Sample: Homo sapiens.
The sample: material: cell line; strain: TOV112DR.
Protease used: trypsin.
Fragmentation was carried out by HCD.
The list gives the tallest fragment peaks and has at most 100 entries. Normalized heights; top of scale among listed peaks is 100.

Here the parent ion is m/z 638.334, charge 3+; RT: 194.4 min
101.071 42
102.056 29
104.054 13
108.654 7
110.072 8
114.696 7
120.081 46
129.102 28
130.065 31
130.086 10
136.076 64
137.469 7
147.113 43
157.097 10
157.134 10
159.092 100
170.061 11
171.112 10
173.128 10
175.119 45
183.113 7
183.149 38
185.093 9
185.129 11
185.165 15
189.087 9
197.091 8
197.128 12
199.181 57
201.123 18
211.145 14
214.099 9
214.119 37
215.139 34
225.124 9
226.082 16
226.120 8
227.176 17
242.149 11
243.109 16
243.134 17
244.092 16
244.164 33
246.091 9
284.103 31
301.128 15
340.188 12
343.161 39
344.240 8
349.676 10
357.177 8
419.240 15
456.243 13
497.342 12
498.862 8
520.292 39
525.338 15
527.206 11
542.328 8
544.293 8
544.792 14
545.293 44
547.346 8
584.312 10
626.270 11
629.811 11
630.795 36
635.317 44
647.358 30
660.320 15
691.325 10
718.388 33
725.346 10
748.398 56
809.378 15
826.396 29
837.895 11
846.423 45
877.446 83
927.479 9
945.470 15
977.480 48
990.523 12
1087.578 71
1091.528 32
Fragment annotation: 877.446 (y7), 1087.578 (y9), 748.398 (y6), 175.119 (y1), 635.317 (y5), 101.071 (immonium Q), 520.292 (y4), 343.161 (b3), 214.119 (b2), 102.056 (immonium E), 826.396 (b7), 809.378 (b7-NH3), 419.240 (y3), 104.054 (immonium M), 456.243 (b4), 340.188 (PLE internal), 990.523 (y8), 584.312 (b5), 544.293 (y9^2), 197.091 (b2-NH3), 357.177 (NEL internal)
Matches:
- VNELQNQPLELDTMLR, probability 99%
Mods: none; Theoretical neutral mass: 1911.9724 Da; Bond coverage: 12 of 15; Source protein: Nesprin-2 (SYNE2, Q8WXH0); Position in protein: 2436-2451; Taxon: Homo sapiens